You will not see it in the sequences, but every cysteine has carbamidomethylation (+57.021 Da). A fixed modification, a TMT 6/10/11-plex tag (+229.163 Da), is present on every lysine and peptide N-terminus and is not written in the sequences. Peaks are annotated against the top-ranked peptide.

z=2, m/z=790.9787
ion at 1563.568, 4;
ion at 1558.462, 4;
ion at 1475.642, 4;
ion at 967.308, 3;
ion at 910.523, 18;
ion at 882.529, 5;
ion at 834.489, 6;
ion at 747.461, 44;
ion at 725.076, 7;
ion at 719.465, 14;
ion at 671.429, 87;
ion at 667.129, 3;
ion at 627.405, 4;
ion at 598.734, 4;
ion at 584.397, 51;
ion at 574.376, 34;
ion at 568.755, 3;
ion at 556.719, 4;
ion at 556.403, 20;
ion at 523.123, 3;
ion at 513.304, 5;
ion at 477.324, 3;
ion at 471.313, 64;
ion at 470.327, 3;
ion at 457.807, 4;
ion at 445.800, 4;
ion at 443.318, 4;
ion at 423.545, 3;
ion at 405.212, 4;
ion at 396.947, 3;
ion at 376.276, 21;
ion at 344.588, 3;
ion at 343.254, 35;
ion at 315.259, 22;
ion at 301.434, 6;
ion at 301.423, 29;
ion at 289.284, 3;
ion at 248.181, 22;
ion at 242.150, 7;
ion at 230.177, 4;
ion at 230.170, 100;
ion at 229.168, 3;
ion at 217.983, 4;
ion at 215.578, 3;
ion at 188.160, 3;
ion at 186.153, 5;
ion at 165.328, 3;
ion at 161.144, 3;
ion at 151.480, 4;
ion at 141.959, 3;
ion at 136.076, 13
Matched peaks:
376.276  y1
477.324  y2
574.376  y3
671.429  y4
834.489  y5
343.254  b1
471.313  b2
584.397  b3
747.461  b4
910.523  b5
315.259  a1
443.318  a2
556.403  a3
719.465  a4
882.529  a5
242.150  internal QL
405.212  internal QLY
136.076  immonium Y
230.170  cleaved tag
Putative peptide: LQLYYPPTK (prob. 0.99)
Formula: C71[13C]8H123N13[15N]2O18; Calculated monoisotopic mass: 1579.9380 Da; Backbone bonds with an ion: 8 of 8; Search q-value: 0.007; Protein match: Jouberin (Ahi1, Q8K3E5); Protein positions: 346-354; Organism: Mus musculus; Precursor neutral mass: 1579.943 Da

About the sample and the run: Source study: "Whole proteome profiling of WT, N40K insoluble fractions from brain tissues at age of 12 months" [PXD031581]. Organism: Mus musculus. Experimental condition: run type: fraction series; material: hippocampus; time: 12 months of age; extract: RIPA-insoluble fraction (8 M urea, 2% SDS); tmt mix: wild type and N40K transgenic; fraction: 35. The digestion used trypsin. Note that the data were acquired on Q Exactive HF with HCD fragmentation.